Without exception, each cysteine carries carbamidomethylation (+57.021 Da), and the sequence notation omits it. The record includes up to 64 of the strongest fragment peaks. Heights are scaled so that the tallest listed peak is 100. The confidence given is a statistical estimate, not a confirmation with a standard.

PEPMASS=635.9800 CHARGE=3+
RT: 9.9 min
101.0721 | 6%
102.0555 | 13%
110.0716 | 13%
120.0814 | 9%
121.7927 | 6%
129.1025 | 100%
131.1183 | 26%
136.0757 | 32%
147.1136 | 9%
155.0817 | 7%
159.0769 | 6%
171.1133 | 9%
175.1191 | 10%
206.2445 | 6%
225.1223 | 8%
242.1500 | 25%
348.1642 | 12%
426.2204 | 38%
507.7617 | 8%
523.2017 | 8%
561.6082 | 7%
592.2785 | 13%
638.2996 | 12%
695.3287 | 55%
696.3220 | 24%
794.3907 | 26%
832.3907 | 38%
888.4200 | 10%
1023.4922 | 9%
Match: IQGEYKYTQVGPDHNR selected as M+1 - fairly confident
Modified residues: none
Formula: C83H125N25O27
Calculated monoisotopic mass: 1903.9177 Da
Backbone bonds with an ion: 7 of 15
From protein: ATP-dependent RNA helicase A (DHX9, Q08211)
Organism: Homo sapiens
Measured neutral mass: 1904.918 Da (M+1 peak)
Residues whose order the peaks leave open: I1-Q2, G3-Y7, T8-Q9, P12-D13, H14-N15
Annotated peaks: y6 = 695.3287 | y14(2+) = 832.3907 | y3 = 426.2204 | Imm-Y = 136.0757 | y7 = 794.3907 | b2 = 242.1500 | Imm-H = 110.0716 | Imm-E = 102.0555 | y6(2+) = 348.1642 | y5 = 638.2996 | y1 = 175.1191 | y9 = 1023.4922 | b2-NH3 = 225.1223 | int. GP = 155.0817 | Imm-Q = 101.0721

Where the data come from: Taxonomy: Homo sapiens. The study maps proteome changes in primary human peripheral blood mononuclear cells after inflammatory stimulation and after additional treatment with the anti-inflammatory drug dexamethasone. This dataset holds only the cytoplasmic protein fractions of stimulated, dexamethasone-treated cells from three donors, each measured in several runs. Experimental condition: material: peripheral blood mononuclear cells; treatment: inflammatory stimulation plus dexamethasone; extract: cytoplasmic proteins. The sample was digested using trypsin. Tandem mass spectra were obtained by HCD.